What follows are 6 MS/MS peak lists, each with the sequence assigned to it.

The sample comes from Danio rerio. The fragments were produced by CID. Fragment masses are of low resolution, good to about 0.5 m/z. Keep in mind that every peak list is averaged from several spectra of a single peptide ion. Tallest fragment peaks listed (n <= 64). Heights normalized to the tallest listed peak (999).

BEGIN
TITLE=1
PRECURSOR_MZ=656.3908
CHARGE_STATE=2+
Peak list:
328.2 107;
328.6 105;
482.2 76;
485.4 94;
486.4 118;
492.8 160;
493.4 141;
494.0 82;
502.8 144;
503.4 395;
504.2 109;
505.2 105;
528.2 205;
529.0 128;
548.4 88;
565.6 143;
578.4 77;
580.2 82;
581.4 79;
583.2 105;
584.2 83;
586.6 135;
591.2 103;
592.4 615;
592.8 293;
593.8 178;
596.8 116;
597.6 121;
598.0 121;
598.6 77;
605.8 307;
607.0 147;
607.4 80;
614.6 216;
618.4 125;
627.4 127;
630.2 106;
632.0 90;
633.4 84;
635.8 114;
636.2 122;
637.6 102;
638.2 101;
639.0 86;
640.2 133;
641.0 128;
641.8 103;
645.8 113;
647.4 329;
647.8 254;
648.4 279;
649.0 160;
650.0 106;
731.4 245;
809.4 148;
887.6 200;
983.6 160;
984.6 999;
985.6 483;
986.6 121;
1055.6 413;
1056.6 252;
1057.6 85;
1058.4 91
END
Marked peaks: 503.4: y4; 618.4: y5; 731.4: y6; 887.6: y8; 984.6: y9; 492.8: y9++; 1055.6: y10; 592.4: y11++; 328.2: b3; 482.2: b5; 809.4: b8; 647.4: prec-H2O++; 504.2: y4 13C; 985.6: y9 13C; 1056.6: y10 13C
What it could be:
* KKAPGVLDQISR | very high
Formula: C57H102N18O17
Monoisotopic mass: 1310.7670 Da
Bond coverage: 8 of 11

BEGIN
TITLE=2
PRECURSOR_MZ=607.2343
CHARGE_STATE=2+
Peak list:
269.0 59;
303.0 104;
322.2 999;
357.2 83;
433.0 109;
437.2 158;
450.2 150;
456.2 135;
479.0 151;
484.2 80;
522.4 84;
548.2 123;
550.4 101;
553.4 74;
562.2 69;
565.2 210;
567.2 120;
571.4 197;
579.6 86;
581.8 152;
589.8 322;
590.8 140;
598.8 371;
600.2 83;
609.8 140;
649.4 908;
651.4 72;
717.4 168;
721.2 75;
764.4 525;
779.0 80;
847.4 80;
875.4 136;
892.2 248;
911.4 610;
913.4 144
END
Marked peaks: 322.2: y2; 437.2: y3; 649.4: y5; 764.4: y6; 911.4: y7; 456.2: y7++; 550.4: y9++; 303.0: b3; 450.2: b4; 565.2: b5; 892.2: b8; 548.2: b5-NH3
What it could be:
* NGMM[Oxidation]DPDDFR | very high
Formula: C48H72N14O19S2
Monoisotopic mass: 1212.4540 Da
Bond coverage: 6 of 9

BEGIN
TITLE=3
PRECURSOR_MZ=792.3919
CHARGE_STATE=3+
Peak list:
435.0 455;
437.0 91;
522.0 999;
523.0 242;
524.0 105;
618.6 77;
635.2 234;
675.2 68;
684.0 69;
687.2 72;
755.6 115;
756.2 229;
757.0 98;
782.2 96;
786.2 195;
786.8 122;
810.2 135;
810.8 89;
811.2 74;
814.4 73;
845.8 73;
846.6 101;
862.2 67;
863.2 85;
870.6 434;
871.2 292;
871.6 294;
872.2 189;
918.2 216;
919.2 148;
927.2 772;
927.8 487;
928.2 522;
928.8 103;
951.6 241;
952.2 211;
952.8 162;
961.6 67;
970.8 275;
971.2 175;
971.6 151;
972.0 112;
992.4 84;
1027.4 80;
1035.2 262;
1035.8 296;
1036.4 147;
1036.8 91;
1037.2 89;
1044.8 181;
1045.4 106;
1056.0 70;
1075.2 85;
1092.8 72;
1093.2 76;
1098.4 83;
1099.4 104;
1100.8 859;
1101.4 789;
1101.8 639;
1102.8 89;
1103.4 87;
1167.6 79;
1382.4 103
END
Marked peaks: 435.0: y3; 522.0: y4; 635.2: y5; 810.2: y14++; 845.8: y15++; 952.2: y17++; 756.2: b7; 814.4: b15++; 870.6: b16++; 927.2: b17++; 970.8: b18++; 1044.8: b19++; 1100.8: b20++; 918.2: b17-H2O++; 523.0: y4 13C
What it could be:
* EVDEPDAPTETSLDQILSFIR | high
Formula: C103H163N25O39
Monoisotopic mass: 2374.1540 Da
Bond coverage: 9 of 20

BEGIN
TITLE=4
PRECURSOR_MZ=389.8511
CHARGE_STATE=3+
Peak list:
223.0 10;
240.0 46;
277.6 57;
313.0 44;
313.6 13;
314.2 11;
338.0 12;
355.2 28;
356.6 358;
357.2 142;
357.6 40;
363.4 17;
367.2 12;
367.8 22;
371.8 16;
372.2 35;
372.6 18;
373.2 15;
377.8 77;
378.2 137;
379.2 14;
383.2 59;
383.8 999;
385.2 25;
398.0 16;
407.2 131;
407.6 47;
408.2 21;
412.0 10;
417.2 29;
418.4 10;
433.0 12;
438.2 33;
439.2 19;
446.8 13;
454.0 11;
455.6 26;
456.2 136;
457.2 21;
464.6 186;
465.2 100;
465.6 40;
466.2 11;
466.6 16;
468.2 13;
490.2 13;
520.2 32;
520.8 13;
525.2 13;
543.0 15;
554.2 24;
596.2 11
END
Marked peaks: 417.2: y3; 554.2: y4; 356.6: y6++; 407.2: y7++; 464.6: y8++; 240.0: b2; 355.2: b3; 456.2: b4; 438.2: b4-H2O; 383.8: prec-H2O+++; 418.4: y3 13C; 457.2: b4 13C
What it could be:
* E[Glu->pyro-Glu]QDTSAHLER | very high
Formula: C47H74N16O19
Monoisotopic mass: 1166.5316 Da
Bond coverage: 5 of 9

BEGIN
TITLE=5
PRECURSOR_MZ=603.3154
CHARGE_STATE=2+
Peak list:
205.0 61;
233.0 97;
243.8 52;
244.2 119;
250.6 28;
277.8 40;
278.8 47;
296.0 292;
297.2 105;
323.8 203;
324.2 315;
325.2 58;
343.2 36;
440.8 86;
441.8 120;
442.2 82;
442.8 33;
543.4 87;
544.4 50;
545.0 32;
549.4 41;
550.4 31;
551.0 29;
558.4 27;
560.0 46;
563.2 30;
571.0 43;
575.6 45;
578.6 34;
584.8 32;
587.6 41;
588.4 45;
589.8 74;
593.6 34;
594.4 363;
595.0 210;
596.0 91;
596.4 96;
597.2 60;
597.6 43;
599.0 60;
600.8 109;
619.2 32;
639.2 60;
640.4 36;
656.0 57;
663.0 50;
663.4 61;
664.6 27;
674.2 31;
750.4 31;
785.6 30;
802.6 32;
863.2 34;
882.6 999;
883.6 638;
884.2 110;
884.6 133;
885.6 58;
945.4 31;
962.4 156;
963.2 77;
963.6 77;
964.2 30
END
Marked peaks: 244.2: y2; 343.2: y3; 543.4: y5; 785.6: y7; 882.6: y8; 441.8: y8++; 324.2: b2; 663.4: b5; 750.4: b6; 962.4: b8; 296.0: a2; 594.4: prec-H2O++; 664.6: b5 13C; 883.6: y8 13C
What it could be:
* C[Carbamidomethyl]YPEISLVPK | very high
Formula: C55H88N12O16S
Monoisotopic mass: 1204.6162 Da
Bond coverage: 6 of 9

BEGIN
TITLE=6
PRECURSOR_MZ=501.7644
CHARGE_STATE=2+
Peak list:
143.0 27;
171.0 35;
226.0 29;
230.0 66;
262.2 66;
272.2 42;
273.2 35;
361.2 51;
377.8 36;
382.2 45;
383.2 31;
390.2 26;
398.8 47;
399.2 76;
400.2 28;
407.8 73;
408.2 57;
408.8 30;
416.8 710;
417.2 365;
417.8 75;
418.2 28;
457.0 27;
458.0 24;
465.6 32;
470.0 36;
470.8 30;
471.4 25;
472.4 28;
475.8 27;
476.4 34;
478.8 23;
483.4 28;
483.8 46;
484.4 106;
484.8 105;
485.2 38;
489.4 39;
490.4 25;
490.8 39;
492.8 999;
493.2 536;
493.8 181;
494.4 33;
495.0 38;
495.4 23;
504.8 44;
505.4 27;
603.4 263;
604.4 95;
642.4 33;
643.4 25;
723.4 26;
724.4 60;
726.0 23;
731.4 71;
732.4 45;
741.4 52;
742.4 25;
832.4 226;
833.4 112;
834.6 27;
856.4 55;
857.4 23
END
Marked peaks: 262.2: y2; 361.2: y3; 603.4: y5; 731.4: y6; 832.4: y7; 416.8: y7++; 272.2: b3; 642.4: b6; 741.4: b7; 856.4: b8; 382.2: b4-H2O; 723.4: b7-H2O; 724.4: b7-NH3; 492.8: prec-H2O++; 604.4: y5 13C; 742.4: b7 13C; 833.4: y7 13C; 857.4: b8 13C
What it could be:
* GITQNQVDK | very high
Formula: C41H71N13O16
Monoisotopic mass: 1001.5142 Da
Bond coverage: 6 of 8
Protein match: N-acetyltaurine hydrolase (pter, Q0P3Z2)
Species: Danio rerio